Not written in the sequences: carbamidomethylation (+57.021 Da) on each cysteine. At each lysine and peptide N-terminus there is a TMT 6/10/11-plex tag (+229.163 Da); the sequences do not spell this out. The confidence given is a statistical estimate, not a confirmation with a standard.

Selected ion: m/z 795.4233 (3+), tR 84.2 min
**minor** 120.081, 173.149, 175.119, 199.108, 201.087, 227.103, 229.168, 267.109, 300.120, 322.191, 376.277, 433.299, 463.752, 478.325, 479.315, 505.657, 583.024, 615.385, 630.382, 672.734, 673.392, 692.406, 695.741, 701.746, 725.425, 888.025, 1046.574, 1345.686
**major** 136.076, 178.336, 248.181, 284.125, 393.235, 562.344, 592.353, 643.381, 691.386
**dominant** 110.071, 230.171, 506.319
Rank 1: YLHPEGLPSDYTISFLFR - 0.90
Chemical formula: C111[13C]4H167N24[15N]O30
Error: +2.7 ppm
Backbone bonds with an ion: 8 of 17
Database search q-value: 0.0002
Protein match: Collagen alpha-1(XIV) chain (COL14A1, Q05707)
Organism: Homo sapiens
Order taken from the database: P4-G6, P8-D10, Y11-L16
Ion assignments:
110.071 → imm(H)
120.081 → imm(F)
136.076 → imm(Y)
175.119 → y_1
199.108 → internal PE-CO
227.103 → internal PE
230.171 → intact tag
284.125 → internal PEG
300.120 → internal PSD
322.191 → y_2
393.235 → b_1
463.752 → b_6^2+
478.325 → a_2
506.319 → b_2
615.385 → a_3
643.381 → b_3
1046.574 → y_8
1345.686 → y_11

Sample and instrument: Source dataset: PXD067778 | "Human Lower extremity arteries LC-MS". Material from Homo sapiens was analysed. Proteins were digested with trypsin. Fragmentation was carried out by HCD, with TripleTOF 5600 as the instrument.